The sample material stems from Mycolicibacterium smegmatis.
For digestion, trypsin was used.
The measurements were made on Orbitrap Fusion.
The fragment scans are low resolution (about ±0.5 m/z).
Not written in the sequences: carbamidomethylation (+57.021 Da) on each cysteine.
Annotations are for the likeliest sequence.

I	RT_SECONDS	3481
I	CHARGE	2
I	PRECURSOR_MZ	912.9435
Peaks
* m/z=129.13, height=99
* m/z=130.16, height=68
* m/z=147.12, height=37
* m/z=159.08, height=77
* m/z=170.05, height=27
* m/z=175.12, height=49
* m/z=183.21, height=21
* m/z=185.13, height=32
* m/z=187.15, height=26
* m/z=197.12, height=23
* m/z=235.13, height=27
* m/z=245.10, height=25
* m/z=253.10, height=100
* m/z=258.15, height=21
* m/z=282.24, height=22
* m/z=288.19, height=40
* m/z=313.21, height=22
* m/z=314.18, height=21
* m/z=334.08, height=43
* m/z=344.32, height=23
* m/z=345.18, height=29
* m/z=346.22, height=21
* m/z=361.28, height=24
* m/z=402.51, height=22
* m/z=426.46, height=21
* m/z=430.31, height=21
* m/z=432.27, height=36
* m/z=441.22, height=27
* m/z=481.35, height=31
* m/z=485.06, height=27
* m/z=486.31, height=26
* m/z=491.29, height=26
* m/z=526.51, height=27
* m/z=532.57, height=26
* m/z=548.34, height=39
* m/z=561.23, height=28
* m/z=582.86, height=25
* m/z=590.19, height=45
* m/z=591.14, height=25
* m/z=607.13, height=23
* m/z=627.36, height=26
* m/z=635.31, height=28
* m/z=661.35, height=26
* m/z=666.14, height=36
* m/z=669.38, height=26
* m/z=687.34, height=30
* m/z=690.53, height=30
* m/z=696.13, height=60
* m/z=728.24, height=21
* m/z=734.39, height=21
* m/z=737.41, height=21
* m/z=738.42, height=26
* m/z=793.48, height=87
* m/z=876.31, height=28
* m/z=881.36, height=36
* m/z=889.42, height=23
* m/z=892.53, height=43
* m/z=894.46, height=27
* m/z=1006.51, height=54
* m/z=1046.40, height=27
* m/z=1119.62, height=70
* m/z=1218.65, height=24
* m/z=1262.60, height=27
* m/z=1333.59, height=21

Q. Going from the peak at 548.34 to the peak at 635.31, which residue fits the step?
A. The residue matching the gap of 86.97 is serine (S), residue mass 87.03.

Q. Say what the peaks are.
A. 129.13 (y1-18), 147.12 (y1), 334.08 (b2), 491.29 (y5), 548.34 (y6), 607.13 (b5), 635.31 (y7), 737.41 (y16-18^2), 793.48 (y9), 892.53 (y10), 1006.51 (y11), 1119.62 (y12), 1218.65 (y13), 1333.59 (y14)

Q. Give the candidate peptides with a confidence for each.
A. WM(+15.99)SADVINVSASGSSVAK (prob. 99%)